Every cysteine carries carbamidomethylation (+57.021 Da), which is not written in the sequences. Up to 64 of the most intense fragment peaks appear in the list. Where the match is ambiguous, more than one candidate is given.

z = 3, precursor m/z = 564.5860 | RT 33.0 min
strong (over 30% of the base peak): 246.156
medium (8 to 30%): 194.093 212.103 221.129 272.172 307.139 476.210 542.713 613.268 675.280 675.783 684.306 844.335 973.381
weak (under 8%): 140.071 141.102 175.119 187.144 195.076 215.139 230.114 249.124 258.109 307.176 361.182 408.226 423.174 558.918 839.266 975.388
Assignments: [(175.12, "y1"), (246.16, "y2"), (361.18, "y3"), (476.21, "y4"), (613.27, "y5"), (307.14, "y5^2"), (684.31, "y6"), (844.34, "y7"), (973.38, "y8"), (675.28, "y11^2"), (230.11, "b2"), (542.71, "y9-17^2"), (212.10, "b2-18"), (558.92, "p-17^3"), (187.14, "TI-28 internal"), (215.14, "TI internal"), (221.13, "TF-28 internal"), (249.12, "TF internal"), (258.11, "QE internal"), (675.78, "y11^2 M+1")]
Best match: QTITFQECAHDDAR [confident]
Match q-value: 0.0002; Protein: Nidogen-1 (Nid1, P10493); Precursor neutral mass: 1690.736 Da

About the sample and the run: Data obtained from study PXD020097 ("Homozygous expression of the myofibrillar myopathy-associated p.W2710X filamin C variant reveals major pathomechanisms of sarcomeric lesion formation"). The sample is from Mus musculus. Experimental condition: material: soleus muscle fiber sarcoplasm, laser-microdissected; extract: tryptic digest. Digested with trypsin. Acquired on Q Exactive.